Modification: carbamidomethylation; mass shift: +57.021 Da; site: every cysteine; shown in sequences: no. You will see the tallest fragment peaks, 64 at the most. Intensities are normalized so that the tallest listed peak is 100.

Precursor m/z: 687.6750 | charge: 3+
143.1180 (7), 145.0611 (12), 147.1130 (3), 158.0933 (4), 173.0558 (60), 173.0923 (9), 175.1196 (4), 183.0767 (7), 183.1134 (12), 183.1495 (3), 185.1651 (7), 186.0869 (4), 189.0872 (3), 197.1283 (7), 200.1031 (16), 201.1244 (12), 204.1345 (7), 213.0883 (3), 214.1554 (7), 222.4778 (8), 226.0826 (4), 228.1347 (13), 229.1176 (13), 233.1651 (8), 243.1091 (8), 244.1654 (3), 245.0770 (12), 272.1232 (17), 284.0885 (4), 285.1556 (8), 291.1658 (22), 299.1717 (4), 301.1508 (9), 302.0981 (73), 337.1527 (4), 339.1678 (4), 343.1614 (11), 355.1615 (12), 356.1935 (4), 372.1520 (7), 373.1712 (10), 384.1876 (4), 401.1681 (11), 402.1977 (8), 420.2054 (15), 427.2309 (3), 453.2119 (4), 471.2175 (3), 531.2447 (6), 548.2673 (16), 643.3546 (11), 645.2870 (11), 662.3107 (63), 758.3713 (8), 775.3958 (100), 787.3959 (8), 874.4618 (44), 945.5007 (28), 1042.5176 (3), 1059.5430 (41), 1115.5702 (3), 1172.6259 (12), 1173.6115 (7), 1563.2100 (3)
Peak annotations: {"y1 +K": 147.1130, "y2 +G": 204.1345, "y3 +S": 291.1658, "y4 +E": 420.2054, "y5 +Q": 548.2673, "y6 +N": 662.3107, "y7 +I": 775.3958, "y8 +V": 874.4618, "y9 +A": 945.5007, "y10 +N": 1059.5430, "y11 +I": 1172.6259, "b2 +GD": 173.0558, "b3 +E": 302.0981, "b4 +V": 401.1681, "y4-H2O": 402.1977, "y5-NH3": 531.2447, "y6-NH3": 645.2870, "y7-NH3": 758.3713, "y10-NH3": 1042.5176, "b3-H2O": 284.0885, "a2": 145.0611, "a4": 373.1712, "internal-NA-CO": 158.0933, "internal-TA": 173.0923, "internal-NA": 186.0869, "internal-ST": 189.0872, "internal-AQ": 200.1031, "internal-EV-CO": 201.1244, "internal-IN": 228.1347, "internal-EV": 229.1176, "internal-NQ": 243.1091, "internal-DE": 245.0770, "internal-NAV": 285.1556, "internal-INA": 299.1717, "internal-TAQ": 301.1508, "internal-QIN": 356.1935, "internal-NQE": 372.1520, "internal-AQIN": 427.2309}
Call: GDEVSTTAQINAVINQESGK - 0.99
Calculated monoisotopic mass: 2060.0022 Da | Matched intensity: 80% | Neutral mass: 2060.003 Da

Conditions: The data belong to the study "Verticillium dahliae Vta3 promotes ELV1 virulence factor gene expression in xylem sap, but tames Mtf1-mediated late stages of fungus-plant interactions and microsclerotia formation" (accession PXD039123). The sample was prepared from Verticillium dahliae JR2. Sample details: strain: JR2; material: mycelium; medium: potato dextrose medium; time: 5 days growth; extract: GFP-Trap pull-down eluate. Proteolysis was carried out with trypsin. Data acquired on Q Exactive HF. Peaks come from MaxQuant's processed lists, in which most multiply charged fragments are given as 1+.